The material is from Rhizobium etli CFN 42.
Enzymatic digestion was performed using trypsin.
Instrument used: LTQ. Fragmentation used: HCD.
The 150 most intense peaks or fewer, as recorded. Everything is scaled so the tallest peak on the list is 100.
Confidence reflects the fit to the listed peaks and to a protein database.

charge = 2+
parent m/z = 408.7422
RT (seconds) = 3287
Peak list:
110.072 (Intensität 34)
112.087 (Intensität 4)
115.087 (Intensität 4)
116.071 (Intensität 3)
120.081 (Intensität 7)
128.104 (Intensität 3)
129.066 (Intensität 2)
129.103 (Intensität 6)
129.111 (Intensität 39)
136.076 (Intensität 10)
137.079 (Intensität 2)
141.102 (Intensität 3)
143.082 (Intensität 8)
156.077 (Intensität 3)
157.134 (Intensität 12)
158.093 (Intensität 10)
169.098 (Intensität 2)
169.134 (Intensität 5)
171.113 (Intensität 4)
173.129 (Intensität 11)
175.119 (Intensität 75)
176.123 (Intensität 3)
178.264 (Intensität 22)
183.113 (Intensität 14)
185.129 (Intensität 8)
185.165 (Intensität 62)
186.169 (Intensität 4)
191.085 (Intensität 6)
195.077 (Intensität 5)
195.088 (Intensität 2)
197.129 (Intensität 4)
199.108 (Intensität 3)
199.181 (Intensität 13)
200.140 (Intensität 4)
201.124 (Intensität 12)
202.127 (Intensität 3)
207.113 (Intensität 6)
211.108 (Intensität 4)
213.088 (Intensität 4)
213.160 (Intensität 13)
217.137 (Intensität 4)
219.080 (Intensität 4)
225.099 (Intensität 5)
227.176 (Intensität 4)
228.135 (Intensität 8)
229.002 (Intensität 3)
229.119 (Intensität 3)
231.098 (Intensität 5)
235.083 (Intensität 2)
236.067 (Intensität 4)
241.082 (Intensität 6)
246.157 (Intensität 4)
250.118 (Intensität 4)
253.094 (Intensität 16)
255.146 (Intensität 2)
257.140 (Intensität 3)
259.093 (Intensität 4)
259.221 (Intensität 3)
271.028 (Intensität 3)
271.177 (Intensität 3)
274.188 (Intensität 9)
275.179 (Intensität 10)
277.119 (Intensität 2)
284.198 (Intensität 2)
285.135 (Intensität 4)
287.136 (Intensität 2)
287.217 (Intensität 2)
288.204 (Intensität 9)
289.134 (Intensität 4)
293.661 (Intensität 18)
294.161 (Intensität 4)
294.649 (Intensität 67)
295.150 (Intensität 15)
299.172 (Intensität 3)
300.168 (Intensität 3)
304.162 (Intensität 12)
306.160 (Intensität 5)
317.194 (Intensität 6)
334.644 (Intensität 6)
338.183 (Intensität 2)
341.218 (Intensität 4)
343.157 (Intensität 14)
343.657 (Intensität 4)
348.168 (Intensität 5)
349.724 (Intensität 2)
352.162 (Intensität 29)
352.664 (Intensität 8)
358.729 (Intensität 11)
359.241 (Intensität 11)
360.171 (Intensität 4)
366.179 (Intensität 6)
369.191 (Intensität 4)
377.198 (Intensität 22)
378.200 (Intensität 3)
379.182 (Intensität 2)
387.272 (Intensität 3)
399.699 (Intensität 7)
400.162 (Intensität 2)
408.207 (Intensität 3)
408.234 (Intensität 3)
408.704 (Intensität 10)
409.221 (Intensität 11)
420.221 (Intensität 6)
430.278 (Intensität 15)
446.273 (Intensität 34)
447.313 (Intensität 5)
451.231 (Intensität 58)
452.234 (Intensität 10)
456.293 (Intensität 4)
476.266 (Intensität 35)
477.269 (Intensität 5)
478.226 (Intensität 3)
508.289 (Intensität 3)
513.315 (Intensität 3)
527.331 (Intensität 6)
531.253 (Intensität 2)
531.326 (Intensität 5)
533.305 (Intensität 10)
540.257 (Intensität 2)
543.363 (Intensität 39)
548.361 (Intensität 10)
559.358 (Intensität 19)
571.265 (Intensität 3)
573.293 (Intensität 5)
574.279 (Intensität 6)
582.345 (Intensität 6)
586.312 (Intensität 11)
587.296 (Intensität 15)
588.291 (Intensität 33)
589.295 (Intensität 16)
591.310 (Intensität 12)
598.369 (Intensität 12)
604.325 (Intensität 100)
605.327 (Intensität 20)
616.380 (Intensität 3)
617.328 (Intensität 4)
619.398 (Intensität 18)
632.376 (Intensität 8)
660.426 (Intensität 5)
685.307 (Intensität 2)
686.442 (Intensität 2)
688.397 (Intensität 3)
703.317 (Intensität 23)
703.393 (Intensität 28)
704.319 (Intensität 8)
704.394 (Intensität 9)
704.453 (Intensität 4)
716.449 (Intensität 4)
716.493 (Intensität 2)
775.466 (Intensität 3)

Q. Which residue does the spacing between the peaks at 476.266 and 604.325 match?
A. A residue mass of 128.059, that of glutamine (Q), matches the observed gap of 128.059.

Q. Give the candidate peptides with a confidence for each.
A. IVQVAMR
How sure: very strong

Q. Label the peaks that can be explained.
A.
m/z 175.119: y1+
m/z 306.160: y2+
m/z 377.198: y3+
m/z 476.266: y4+
m/z 604.325: y5+
m/z 703.393: y6+
m/z 213.160: b2+
m/z 341.218: b3+
m/z 158.093: y1-NH3+
m/z 289.134: y2-NH3+
m/z 360.171: y3-NH3+
m/z 587.296: y5-NH3+
m/z 185.165: a2+
m/z 299.172: internal-QVA
m/z 112.087: immonium R-NH3
m/z 176.123: y1+ isotope
m/z 186.169: a2+ isotope
m/z 378.200: y3+ isotope
m/z 477.269: y4+ isotope
m/z 605.327: y5+ isotope
m/z 704.394: y6+ isotope

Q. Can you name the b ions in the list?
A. b2 and b3.

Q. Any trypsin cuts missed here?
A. The peptide contains none.

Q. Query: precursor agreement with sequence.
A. The mass error is +1.3 ppm, as the calculated m/z is 408.7416.

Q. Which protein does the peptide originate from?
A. 3-deoxy-manno-octulosonate cytidylyltransferase (kdsB, Q2KDX9), residues 36 to 42.